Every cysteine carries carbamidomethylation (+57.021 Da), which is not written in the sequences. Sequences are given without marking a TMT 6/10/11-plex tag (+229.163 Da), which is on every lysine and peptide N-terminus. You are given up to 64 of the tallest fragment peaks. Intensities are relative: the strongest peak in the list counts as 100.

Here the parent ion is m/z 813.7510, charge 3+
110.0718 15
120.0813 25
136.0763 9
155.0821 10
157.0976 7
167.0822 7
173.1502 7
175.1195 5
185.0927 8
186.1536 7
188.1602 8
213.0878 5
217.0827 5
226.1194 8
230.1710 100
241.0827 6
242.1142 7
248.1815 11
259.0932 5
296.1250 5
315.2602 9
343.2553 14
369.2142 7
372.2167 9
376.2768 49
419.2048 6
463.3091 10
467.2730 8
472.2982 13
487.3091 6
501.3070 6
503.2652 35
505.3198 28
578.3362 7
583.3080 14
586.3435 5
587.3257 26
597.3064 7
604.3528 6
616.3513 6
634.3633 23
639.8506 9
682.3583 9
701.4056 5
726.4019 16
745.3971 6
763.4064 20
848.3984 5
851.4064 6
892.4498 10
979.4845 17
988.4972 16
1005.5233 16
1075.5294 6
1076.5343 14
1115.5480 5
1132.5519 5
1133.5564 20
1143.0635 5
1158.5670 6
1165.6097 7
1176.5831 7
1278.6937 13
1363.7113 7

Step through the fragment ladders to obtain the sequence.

The precursor has m/z 813.7510 and charge 3+, which gives a neutral mass of 2438.231 Da.

We read the y series from the C-terminus, starting from water plus a proton (19.018):
y1 376.2768: +357.2590 = K(+229.16)
y2 505.3198: +129.0430 = E
y3 634.3633: +129.0435 = a gap consistent with E
y4 763.4064: +129.0431 = E
y5 892.4498: +129.0434 = E
y6 979.4845: +87.0347 = S
y7 1076.5343: +97.0498 = P
y8 1133.5564: +57.0221 = G
From the last y ion to the intact peptide (MH+): 1305.68 = a gap that this step does not resolve

The b series is read from the N-terminus and starts from a proton (1.007):
b1 343.2553: +342.2480 = L/I with the terminal +229.16
b2 472.2982: +129.0429 = E
b3 587.3257: +115.0275 = D
b ion 1005.5233: +418.1976 = a gap that this step does not resolve
b ion 1363.7113: +358.1880 = a gap that this step does not resolve

Across the two ladders, b 1005.5233 to the complement of y 1133.5564: 301.17 = a gap that this step does not resolve

Result: LED<418.1976><301.17>GPSEE<129.0435>EK, incomplete where a mass is shown. Mass does not tell L from I, so L stands for either.

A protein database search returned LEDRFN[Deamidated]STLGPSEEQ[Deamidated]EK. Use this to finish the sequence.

418.1976: RFN[Deamidated], 418.196 by calculation
301.17: STL, 301.164 by calculation
129.0435: Q[Deamidated], 129.043 by calculation
The peptide's calculated mass is 2438.222 Da.

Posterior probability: 0.99
Fragment annotation: 120.0813: immonium F | 155.0821: GP internal | 157.0976: PS-CO internal | 167.0822: PS-H2O internal | 185.0927: PS internal | 217.0827: SE internal | 230.1710: intact tag | 241.0827: EE-H2O internal | 242.1142: GPS internal | 259.0932: EE internal | 315.2602: a1 | 343.2553: b1 | 369.2142: TLGP internal | 372.2167: b4²⁺ | 376.2768: y1 | 419.2048: DRF internal | 472.2982: b2 | 487.3091: y2-H2O | 503.2652: b6²⁺ | 505.3198: y2 | 587.3257: b3 | 597.3064: b8²⁺ | 616.3513: y3-H2O | 634.3633: y3 | 682.3583: b10²⁺ | 726.4019: b4-NH3 | 745.3971: y4-H2O | 763.4064: y4 | 892.4498: y5 | 979.4845: y6 | 988.4972: b6-NH3 | 1005.5233: b6 | 1075.5294: b7-NH3 | 1076.5343: y7 | 1115.5480: y8-H2O | 1133.5564: y8 | 1176.5831: b8-NH3 | 1363.7113: b10